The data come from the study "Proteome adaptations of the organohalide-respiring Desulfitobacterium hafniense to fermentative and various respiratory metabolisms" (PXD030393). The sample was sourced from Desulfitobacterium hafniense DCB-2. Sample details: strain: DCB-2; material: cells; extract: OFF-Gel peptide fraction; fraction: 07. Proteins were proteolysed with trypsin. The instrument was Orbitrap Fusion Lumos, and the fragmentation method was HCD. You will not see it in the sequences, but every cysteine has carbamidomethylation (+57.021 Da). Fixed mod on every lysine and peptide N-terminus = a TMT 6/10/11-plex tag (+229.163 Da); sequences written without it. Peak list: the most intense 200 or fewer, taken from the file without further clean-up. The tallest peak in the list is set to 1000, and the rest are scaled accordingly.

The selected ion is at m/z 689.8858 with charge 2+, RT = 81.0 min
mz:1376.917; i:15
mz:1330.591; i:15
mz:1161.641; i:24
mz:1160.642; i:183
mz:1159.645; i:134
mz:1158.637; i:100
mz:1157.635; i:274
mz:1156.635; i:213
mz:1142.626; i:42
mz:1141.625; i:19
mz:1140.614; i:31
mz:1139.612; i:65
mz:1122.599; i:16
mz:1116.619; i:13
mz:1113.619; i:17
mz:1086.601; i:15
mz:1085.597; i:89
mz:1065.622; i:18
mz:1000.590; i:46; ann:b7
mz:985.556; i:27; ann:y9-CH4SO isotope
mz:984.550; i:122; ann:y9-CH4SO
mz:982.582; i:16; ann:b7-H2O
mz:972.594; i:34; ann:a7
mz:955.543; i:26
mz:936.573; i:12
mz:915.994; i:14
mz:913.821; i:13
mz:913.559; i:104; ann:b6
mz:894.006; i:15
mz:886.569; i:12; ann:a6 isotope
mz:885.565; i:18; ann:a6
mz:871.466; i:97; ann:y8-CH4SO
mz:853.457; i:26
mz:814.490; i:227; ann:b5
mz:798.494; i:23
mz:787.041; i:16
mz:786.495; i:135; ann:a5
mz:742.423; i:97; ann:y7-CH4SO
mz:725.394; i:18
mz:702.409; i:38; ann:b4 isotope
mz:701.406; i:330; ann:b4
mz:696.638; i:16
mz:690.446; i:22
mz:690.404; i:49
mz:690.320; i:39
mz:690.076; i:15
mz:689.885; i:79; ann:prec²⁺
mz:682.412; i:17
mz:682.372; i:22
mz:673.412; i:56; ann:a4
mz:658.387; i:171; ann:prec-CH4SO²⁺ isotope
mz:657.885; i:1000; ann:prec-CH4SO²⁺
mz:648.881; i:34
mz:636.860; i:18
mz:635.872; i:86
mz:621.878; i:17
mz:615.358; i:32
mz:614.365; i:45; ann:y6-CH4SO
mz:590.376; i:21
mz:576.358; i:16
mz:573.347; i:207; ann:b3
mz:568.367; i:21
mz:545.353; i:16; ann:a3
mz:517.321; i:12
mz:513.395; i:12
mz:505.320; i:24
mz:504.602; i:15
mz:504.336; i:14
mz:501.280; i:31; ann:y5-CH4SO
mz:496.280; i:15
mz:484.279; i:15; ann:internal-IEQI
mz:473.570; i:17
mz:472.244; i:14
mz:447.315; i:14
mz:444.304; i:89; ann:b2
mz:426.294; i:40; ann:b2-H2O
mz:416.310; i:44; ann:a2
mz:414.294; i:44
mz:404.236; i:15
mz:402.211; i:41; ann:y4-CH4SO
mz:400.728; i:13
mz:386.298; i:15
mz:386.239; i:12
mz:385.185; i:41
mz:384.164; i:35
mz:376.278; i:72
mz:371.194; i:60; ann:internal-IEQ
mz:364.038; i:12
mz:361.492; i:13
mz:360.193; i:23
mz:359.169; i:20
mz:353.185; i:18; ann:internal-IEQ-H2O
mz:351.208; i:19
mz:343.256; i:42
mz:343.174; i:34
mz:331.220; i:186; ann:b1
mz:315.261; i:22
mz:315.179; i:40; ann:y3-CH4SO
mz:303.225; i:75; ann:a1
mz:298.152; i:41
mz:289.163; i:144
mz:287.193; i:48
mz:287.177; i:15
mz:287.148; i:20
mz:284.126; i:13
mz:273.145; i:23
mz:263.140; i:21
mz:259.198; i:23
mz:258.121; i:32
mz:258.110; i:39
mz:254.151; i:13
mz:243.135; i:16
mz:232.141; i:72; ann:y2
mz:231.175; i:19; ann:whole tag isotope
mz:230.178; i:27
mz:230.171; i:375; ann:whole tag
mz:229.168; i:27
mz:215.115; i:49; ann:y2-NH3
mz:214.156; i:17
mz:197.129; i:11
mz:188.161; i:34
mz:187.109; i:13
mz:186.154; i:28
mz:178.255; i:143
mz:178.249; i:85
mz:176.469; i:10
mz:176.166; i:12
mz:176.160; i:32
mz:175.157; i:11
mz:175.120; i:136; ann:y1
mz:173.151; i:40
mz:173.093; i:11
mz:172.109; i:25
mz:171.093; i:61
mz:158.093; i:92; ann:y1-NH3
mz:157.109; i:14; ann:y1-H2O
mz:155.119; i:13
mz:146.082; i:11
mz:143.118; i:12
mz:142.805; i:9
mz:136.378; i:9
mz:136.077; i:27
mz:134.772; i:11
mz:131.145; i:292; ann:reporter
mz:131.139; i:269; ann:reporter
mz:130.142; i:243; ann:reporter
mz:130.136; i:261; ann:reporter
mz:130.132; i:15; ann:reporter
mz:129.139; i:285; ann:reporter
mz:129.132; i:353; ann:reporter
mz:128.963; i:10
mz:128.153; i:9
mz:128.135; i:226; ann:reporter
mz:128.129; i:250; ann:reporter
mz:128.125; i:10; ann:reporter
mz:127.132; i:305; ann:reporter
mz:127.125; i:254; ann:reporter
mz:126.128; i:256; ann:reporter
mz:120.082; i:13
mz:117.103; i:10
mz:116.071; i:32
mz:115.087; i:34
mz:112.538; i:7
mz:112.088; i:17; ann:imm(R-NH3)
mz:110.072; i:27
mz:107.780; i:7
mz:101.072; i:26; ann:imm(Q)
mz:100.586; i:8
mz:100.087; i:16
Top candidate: TIEQIVSM(+15.99)GR
Estimated confidence: very high, 99%
Could also be: nothing close
PTMs: oxidation on M8 | Formula: C55[13C]4H104N15[15N]O19S | Error: +5.9 ppm | Explained intensity: 66% | Bonds covered: 9 of 9 | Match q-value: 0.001 | From protein: ABC transporter related (Dhaf_3252, B8G1L8) | Position in protein: 93-102 | Organism: Desulfitobacterium hafniense | Neutral mass: 1377.757 Da